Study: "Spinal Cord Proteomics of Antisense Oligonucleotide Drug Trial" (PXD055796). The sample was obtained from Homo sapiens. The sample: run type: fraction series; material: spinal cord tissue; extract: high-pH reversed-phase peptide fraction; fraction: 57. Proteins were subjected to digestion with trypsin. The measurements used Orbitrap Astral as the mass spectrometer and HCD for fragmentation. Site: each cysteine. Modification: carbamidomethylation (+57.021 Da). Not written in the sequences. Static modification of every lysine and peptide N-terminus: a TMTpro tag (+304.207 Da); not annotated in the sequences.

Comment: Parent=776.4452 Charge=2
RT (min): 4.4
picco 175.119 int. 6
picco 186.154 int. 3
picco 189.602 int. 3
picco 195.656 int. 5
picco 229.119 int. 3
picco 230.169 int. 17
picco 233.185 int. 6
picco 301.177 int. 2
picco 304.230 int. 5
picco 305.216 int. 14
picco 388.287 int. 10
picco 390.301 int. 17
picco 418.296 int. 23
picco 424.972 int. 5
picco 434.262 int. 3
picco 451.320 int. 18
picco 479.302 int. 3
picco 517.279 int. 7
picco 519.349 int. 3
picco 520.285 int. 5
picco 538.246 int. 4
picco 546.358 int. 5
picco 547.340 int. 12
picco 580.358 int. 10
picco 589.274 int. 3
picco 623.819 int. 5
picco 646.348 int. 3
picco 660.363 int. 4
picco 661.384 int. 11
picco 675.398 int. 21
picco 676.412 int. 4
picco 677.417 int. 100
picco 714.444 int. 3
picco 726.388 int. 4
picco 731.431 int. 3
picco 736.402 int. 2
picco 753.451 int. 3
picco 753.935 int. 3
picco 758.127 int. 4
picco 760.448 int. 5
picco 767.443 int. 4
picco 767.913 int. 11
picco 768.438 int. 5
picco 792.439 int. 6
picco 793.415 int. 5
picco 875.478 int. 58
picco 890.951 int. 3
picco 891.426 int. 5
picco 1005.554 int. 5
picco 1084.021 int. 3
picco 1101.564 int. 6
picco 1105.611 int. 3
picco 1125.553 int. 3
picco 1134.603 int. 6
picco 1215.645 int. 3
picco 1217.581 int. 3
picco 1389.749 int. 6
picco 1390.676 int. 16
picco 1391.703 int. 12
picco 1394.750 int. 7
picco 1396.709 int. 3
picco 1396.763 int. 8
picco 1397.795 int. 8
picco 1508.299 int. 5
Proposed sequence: IENVDPEK
Confidence in the match: 99%
Mods: only the fixed ones | Error: -2.8 ppm | Matched intensity: 53% | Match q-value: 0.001 | From protein: Gamma-soluble NSF attachment protein (NAPG, Q99747) | Protein positions: 125-132 | Precursor neutral mass: 1550.876 Da | Order taken from the database: none
Peak identities: intact tag at 305.216; a1 at 390.301; b1 at 418.296; y1 at 451.320; a2 at 519.349; b2 at 547.340; y2 at 580.358; b3 at 661.384; y3 at 677.417; b4 at 760.448; precursor-H2O 2+ at 767.443; y4 at 792.439; b5 at 875.478; y6 at 1005.554; b7 at 1101.564; y7 at 1134.603